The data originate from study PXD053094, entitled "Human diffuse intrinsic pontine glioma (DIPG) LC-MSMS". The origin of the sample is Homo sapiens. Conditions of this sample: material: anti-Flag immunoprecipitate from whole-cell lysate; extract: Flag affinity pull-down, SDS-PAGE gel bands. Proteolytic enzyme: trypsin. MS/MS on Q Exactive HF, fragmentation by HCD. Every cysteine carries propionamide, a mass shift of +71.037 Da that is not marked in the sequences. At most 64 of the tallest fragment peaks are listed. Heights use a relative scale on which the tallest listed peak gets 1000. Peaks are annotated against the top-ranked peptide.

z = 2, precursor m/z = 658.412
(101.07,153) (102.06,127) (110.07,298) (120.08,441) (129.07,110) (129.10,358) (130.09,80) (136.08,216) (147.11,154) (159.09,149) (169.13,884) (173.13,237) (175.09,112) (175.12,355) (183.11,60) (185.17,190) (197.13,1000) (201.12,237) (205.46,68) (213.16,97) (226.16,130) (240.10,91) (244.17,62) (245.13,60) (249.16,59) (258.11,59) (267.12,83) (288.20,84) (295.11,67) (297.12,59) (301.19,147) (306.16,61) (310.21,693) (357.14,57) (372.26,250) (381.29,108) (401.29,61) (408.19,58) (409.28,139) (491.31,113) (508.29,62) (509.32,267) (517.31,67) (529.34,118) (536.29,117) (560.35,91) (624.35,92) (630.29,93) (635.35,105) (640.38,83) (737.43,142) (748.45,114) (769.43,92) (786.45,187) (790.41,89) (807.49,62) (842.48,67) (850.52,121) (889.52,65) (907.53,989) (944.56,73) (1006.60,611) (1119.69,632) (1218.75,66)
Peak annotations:
147.11 → y1+ +K
372.26 → y3+ +PK
509.32 → y4+ +H
624.35 → y5+ +D
737.43 → y6+ +L
850.52 → y7+ +L
907.53 → y8+ +G
1006.60 → y9+ +V
1119.69 → y10+ +L
560.35 → y10++
1218.75 → y11+ +V
197.13 → b2+ +PV
310.21 → b3+ +L
409.28 → b4+ +V
807.49 → b8+
944.56 → b9+ +H
129.10 → y1-H2O+
130.09 → y1-NH3+
889.52 → y8-H2O+
169.13 → a2+
381.29 → a4+
185.17 → int. VL-CO
213.16 → int. VL
226.16 → int. PK
110.07 → Imm-H
Ranked matches: {"PVLVGLLDHPKK": "99%"}
PTMs: none
Cleavages seen: 10 of 11
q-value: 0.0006
Protein: Catenin delta-1 (CTNND1, O60716)
Residues whose order the peaks leave open: P10-K11